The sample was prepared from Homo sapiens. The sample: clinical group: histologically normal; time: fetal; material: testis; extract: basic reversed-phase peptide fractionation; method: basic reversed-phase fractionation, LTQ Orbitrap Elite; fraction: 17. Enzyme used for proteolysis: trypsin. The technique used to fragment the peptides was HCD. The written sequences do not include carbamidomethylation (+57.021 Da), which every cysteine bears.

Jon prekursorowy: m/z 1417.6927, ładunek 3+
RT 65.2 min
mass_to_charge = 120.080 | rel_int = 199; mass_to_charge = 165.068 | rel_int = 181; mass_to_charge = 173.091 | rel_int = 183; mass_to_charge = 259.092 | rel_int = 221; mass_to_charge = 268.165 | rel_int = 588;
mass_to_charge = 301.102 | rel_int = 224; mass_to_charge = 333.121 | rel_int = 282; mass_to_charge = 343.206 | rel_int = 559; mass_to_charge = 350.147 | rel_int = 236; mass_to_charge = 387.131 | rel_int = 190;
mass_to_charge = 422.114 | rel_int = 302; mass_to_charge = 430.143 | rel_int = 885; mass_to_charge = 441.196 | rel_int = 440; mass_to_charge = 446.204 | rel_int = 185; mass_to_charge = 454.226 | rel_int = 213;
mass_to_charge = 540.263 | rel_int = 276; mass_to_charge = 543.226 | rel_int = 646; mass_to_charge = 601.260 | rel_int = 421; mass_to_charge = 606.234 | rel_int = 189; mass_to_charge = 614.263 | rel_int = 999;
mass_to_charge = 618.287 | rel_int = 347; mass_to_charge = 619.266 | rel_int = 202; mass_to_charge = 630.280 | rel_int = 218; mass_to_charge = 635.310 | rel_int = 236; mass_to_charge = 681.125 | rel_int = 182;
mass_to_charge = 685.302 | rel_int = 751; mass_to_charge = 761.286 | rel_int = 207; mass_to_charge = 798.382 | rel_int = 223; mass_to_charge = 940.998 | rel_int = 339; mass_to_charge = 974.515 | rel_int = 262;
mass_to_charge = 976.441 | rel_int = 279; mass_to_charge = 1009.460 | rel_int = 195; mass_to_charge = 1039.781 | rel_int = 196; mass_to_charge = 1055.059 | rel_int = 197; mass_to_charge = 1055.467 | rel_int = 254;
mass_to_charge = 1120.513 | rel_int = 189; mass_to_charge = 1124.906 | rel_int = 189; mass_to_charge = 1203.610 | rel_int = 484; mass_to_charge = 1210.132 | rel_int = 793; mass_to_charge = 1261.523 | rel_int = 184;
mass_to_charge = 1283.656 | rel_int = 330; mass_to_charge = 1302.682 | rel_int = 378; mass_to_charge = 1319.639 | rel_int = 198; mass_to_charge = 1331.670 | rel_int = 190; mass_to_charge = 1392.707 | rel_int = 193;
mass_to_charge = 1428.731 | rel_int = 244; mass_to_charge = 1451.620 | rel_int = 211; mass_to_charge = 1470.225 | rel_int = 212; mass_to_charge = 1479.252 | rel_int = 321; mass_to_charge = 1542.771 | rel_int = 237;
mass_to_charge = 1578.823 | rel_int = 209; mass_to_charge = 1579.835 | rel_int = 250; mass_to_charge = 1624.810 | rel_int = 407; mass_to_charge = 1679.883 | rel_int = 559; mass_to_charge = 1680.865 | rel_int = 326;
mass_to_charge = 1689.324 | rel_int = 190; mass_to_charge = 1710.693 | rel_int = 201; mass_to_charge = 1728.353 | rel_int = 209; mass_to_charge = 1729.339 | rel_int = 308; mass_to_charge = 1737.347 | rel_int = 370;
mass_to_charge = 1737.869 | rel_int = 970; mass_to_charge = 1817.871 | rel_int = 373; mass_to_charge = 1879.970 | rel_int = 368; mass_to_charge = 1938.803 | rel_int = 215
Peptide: ATIANM[Oxidation]CPEYGATAAFFPVDEVSITYLVQTGRDEEKLK
Estimated confidence: high, 90%
Other possibilities: none
Calculated mass: 4250.0552 Da
Precursor mass error: +0.3 ppm
Bond coverage: 13 of 37
Protein: Cytoplasmic aconitate hydratase (ACO1, P21399)
Position in protein: 294-331
Taxon: Homo sapiens
Order not fixed by the main ion series: A1-T2, I3-M6, P8-Y10, G11-A14, A15-F16, P18-V22, S23-I24, Y26-L27, Q29-T30, G31-K38
Labelled peaks:
mz,ion
974.52,y8
1203.61,y10
1302.68,y11
1578.82,y13
1679.88,y14
1879.97,y16
1210.13,y21^2
1283.66,y22^2
1392.71,y24^2
1542.77,y28^2
1737.35,y31^2
173.09,b2
618.29,b6
1470.23,y26-NH3^2
1728.35,y31-H2O^2
268.17,b3-H2O
454.23,b5-NH3
601.26,b6-NH3
761.29,b7-NH3
333.12,int. ANM[Oxidation]
422.11,int. NM[Oxidation]C
446.20,int. IANM[Oxidation]
540.26,int. PVDEV
619.27,int. PEYGAT
120.08,immonium F
1579.84,y13+i